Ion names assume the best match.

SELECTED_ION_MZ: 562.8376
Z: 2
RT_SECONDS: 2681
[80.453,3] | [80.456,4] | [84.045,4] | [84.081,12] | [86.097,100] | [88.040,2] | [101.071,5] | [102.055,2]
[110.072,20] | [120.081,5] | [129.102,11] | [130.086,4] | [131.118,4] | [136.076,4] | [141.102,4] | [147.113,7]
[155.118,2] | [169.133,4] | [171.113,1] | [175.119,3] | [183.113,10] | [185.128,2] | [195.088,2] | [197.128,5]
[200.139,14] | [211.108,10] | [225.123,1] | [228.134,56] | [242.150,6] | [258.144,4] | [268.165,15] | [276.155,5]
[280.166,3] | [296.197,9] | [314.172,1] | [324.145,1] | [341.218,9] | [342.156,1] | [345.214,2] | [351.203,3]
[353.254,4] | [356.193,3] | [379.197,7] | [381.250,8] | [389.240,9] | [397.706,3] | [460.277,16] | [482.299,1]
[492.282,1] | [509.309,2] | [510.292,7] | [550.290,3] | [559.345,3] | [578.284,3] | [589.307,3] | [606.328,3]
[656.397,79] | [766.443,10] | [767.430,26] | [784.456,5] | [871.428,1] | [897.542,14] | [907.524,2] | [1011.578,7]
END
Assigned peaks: immonium E-H2O = 84.05 | immonium K-NH3 = 84.08 | immonium L/I = 86.10 | immonium Q = 101.07 | immonium E = 102.06 | y1-H2O = 129.10 | y1-NH3 = 130.09 | y1 = 147.11 | internal PV-CO = 169.13 | internal VA = 171.11 | internal AL = 185.13 | internal PV = 197.13 | a2 = 200.14 | b2-NH3 = 211.11 | b2 = 228.13 | internal IQ = 242.15 | y2-H2O = 258.14 | internal PVA = 268.17 | y2 = 276.16 | internal ALE = 314.17 | b3 = 341.22 | internal NIQ = 356.19 | internal PVAL = 381.25 | y3 = 389.24 | y4 = 460.28 | internal PVALE = 510.29 | y5 = 559.35 | y6 = 656.40 | y7-H2O = 766.44 | y7-NH3 = 767.43 | y7 = 784.46 | y8 = 897.54 | y9 = 1011.58
Putative peptide: INIQPVALEK
Confidence: firm
Next best: none
Modifications: none
Chemical formula: C51H89N13O15
Intensity explained: 80%
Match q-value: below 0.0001
Measured neutral mass: 1123.661 Da

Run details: Biological source: Schistosoma mansoni. Recorded for this sample: material: esophageal fragment; time: adult, 45 days after mouse infection. enzyme=trypsin.